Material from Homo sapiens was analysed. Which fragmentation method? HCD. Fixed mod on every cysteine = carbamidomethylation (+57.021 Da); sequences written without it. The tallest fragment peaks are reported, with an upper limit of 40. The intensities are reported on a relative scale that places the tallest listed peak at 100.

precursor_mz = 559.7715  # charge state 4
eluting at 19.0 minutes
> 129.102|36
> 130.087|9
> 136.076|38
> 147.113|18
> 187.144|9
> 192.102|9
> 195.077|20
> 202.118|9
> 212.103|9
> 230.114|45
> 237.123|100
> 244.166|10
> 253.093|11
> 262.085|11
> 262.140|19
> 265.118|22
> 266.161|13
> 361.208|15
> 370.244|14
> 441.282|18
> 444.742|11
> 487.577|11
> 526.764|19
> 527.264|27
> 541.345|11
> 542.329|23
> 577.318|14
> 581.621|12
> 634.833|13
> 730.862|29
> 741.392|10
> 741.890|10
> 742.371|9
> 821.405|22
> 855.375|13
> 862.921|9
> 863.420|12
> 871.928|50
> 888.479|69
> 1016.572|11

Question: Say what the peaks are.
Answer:
  147.113 y1
  262.140 y2
  361.208 y3
  888.479 y8
  444.742 y8²⁺
  1016.572 y9
  577.318 y10²⁺
  634.833 y11²⁺
  741.392 y13²⁺
  821.405 y14²⁺
  871.928 y15²⁺
  581.621 y15³⁺
  230.114 b2
  129.102 y1-H2O
  130.087 y1-NH3
  862.921 y15-H2O²⁺
  863.420 y15-NH3²⁺
  212.103 b2-H2O
  202.118 a2
  237.123 internal-TY-CO
  253.093 internal-DH
  262.085 internal-TC
  265.118 internal-TY
  266.161 internal-HK
  136.076 imm Y
  741.890 y13²⁺ 13C

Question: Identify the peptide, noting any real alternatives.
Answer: TQTYTCNVDHKPSNTKVDK
Conf.: 0.99

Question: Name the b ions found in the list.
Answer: b2.

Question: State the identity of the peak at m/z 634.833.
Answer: The ion y11²⁺ gives the peak at m/z 634.833; it corresponds to the last 11 residues (DHKPSNTKVDK), charge 2+.

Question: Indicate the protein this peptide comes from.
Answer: Immunoglobulin heavy constant gamma 2 (IGHG2, P01859), residues 78 to 96.

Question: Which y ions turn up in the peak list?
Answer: y1, y2, y3, y8, y9, y10, y11, y13, y14 and y15.